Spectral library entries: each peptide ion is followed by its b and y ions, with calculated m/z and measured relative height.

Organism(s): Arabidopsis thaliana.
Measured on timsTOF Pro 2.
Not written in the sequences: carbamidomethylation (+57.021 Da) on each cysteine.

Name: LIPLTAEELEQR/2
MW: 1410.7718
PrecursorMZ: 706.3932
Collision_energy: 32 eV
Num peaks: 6
432.220 53 y3
803.389 100 y6
874.427 79 y7
975.474 8 y8
1088.558 50 y9
1185.611 28 y10

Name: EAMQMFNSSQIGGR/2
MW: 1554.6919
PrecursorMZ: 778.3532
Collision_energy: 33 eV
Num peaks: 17
289.162 86 y3
332.127 55 b3
402.246 53 y4
460.186 79 b4
530.305 50 y5
591.227 65 b5
617.337 74 y6
704.369 58 y7
738.295 36 b6
818.411 84 y8
939.370 42 b8
965.480 100 y9
1026.402 42 b9
1096.520 32 y10
1154.460 28 b10
1224.579 25 y11
1324.566 47 b12

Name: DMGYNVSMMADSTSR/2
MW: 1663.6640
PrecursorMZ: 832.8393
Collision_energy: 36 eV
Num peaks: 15
304.096 75 b3
450.231 44 y4
467.159 100 b4
565.258 93 y5
581.202 59 b5
636.295 21 y6
680.271 34 b6
767.303 7 b7
767.335 31 y7
898.376 49 y8
985.408 65 y9
1084.476 44 y10
1100.421 44 b10
1198.519 36 y11
1215.448 43 b11

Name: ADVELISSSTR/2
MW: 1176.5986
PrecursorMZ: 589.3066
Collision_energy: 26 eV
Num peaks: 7
415.182 95 b4
450.231 59 y4
528.266 95 b5
537.263 80 y5
641.350 100 b6
650.347 38 y6
763.431 64 y7